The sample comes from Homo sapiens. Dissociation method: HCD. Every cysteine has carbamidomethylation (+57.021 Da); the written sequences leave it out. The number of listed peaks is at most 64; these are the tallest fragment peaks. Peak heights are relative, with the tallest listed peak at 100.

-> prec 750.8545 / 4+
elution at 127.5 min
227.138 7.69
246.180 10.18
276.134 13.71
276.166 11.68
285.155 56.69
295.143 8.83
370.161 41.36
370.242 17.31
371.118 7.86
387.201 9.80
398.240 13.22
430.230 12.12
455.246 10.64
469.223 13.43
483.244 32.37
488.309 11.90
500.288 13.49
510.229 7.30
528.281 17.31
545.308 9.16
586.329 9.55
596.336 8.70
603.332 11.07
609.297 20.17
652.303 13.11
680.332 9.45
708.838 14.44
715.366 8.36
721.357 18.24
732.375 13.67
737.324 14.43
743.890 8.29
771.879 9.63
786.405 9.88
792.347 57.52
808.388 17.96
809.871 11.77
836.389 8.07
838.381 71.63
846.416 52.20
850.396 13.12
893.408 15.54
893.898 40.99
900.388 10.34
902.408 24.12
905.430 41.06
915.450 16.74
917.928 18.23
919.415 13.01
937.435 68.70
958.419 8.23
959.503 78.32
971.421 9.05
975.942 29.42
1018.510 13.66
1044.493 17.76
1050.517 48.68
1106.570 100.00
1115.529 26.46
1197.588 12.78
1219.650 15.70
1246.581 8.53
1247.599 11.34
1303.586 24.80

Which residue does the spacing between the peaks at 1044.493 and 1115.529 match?
The interval measures 71.036 and matches alanine (A), residue mass 71.037.

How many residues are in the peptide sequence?
28 residues in total.

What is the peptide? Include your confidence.
SIGDHVAQELFQGSDLGMAEEAERPGEK
Conf.: 0.99
Alternatives: n/a

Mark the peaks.
838.381 y16²⁺; 937.435 b9; 285.155 y5-NH3²⁺; 1050.517 b10; 893.898 y17-NH3²⁺; 975.942 y18²⁺; 1115.529 y10; 1303.586 y12; 902.408 y17²⁺; 609.297 b6; 808.388 b8; 1044.493 y9; 915.450 y8; 893.408 y17-H2O²⁺; 708.838 y13²⁺; 276.134 internal-FQ; 469.223 b9²⁺; 652.303 y12²⁺; 919.415 b9-H2O; 1197.588 b11; 430.230 y4; 809.871 y15²⁺; 786.405 y7; 586.329 y5; 680.332 b7; 1246.581 y11; 715.366 y6; 510.229 b5

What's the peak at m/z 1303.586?
m/z: 1303.586 | Ion: y12 | Description: the last 12 residues (GMAEEAERPGEK), charge 1+

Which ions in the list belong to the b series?
b5, b6, b7, b8, b9, b10 and b11.

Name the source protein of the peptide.
Sentrin-specific protease 3 (SENP3, Q9H4L4), residues 275 to 302.

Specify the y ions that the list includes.
y4, y5, y6, y7, y8, y9, y10, y11, y12, y13, y15, y16, y17 and y18.